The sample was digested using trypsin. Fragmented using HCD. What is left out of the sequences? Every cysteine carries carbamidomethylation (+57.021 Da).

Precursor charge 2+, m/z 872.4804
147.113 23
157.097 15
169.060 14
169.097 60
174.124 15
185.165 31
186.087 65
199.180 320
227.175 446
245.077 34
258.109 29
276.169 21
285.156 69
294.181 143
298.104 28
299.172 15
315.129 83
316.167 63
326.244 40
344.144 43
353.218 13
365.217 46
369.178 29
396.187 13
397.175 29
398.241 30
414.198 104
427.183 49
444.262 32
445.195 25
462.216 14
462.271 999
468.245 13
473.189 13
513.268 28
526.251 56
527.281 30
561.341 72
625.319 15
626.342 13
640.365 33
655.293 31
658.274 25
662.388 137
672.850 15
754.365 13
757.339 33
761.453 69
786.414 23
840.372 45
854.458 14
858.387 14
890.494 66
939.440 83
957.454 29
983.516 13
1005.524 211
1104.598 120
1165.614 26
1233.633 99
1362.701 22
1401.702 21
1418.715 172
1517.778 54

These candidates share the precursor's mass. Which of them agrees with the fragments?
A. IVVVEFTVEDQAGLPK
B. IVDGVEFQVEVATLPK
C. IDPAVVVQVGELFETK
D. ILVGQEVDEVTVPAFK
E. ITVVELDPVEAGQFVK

D fits best.

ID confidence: 99%
Assignments: 147.113 is y1, 294.181 is y2, 365.217 is y3, 462.271 is y4, 561.341 is y5, 662.388 is y6, 761.453 is y7, 890.494 is y8, 1005.524 is y9, 1104.598 is y10, 1233.633 is y11, 1418.715 is y13, 1517.778 is y14, 227.175 is b2, 326.244 is b3, 640.365 is b6, 854.458 is b8, 276.169 is y2-H2O, 444.262 is y4-H2O, 1401.702 is y13-NH3, 1165.614 is b11-H2O, 1362.701 is b13-NH3, 199.180 is a2, 157.097 is VG internal, 169.097 is PA internal, 186.087 is GQ internal, 245.077 is DE internal, 258.109 is QE internal, 285.156 is VGQ internal, 315.129 is GQE internal, 316.167 is PAF internal, 344.144 is EVD internal, 398.241 is LVGQ internal, 414.198 is VGQE internal, 445.195 is DEVT internal, 473.189 is EVDE internal